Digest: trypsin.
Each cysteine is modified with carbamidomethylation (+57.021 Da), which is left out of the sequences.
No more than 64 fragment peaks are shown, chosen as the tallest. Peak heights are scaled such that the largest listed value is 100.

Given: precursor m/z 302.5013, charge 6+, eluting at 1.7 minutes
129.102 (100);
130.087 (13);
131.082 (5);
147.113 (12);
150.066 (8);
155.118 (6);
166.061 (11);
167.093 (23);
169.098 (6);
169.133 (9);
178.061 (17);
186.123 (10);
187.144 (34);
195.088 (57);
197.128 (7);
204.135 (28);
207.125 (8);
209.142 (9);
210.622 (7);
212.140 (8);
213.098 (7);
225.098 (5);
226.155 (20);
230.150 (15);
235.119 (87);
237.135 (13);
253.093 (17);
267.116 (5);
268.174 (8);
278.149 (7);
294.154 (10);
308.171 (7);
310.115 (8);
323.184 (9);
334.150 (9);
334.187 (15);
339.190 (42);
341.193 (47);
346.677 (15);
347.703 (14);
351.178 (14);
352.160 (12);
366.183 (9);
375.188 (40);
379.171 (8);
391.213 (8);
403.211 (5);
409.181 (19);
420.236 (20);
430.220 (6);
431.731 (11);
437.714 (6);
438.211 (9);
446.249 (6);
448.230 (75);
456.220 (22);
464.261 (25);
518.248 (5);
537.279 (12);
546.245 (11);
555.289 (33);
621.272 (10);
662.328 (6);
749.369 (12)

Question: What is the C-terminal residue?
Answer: K, lysine.

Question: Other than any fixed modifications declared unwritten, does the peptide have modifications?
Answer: Modifications to report: none.

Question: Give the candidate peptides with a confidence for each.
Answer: TKPHVNIGTIGHVDHGK
ID confidence: 99%

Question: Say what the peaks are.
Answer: y(1)-H2O = 129.102, internal-PHVN = 448.230, y(3) = 341.193, b(6)(2+) = 339.190, y(7)(2+) = 375.188, y(5) = 555.289, y(2) = 204.135, b(4) = 464.261, y(4) = 456.220, internal-GHVD = 409.181, y(6)(2+) = 346.677, b(2) = 230.150, internal-PHV = 334.187, internal-HVN = 351.178, y(1)-NH3 = 130.087, internal-HVD = 352.160, y(1) = 147.113, y(7) = 749.369, y(5)-H2O = 537.279, y(8)(2+) = 431.731, internal-GHV = 294.154, y(2)-H2O = 186.123, y(3)-H2O = 323.184, y(7)-H2O(2+) = 366.183, y(4)-H2O = 438.211, b(2)-H2O = 212.140, internal-DHG = 310.115, internal-IGH = 308.171, y(5)(2+) = 278.149, b(4)-H2O = 446.249

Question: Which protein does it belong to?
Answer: Elongation factor Tu (tuf, P56003, Helicobacter pylori), residues 9 to 25.

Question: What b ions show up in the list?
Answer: b2, b4 and b6.

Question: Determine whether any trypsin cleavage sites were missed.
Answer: No missed cleavages.

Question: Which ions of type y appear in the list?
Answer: y1, y2, y3, y4, y5, y6, y7 and y8.